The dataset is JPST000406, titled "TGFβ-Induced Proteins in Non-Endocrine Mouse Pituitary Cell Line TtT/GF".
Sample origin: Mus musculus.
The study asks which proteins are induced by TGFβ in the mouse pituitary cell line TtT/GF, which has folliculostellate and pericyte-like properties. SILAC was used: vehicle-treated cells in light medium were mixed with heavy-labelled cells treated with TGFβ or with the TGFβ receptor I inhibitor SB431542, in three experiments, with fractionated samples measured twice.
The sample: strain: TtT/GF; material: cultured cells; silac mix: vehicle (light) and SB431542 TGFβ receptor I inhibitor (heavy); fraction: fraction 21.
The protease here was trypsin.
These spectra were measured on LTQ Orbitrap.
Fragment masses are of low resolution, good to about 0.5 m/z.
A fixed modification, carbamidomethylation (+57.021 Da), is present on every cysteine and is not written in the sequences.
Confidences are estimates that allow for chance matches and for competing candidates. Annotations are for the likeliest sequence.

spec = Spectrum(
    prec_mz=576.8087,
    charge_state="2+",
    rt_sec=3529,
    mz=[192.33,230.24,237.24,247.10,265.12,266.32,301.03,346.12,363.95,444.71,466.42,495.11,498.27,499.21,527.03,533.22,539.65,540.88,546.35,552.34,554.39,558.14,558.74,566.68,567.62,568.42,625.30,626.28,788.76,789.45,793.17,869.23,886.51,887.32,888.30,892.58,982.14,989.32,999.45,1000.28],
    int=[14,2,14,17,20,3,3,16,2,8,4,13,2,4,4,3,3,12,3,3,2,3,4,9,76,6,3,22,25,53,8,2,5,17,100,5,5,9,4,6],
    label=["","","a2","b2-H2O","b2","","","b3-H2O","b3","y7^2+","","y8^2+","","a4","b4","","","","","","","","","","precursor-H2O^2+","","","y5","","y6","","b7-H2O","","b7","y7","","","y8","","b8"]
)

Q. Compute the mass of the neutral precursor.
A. M = (m/z − 1.00728) × 2 = 1151.603 Da.

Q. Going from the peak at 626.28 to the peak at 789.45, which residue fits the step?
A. Delta = 163.17; match: tyrosine (Y) (residue mass 163.06).

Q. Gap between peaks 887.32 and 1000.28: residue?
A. Observed difference: 112.96. Matching residue: leucine or isoleucine (L/I). Residue mass: 113.08.

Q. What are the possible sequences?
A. YTVYCSLIK[Label:13C(6)]
Confidence in the match: 0.99

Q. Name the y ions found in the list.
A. y5, y6, y7 and y8.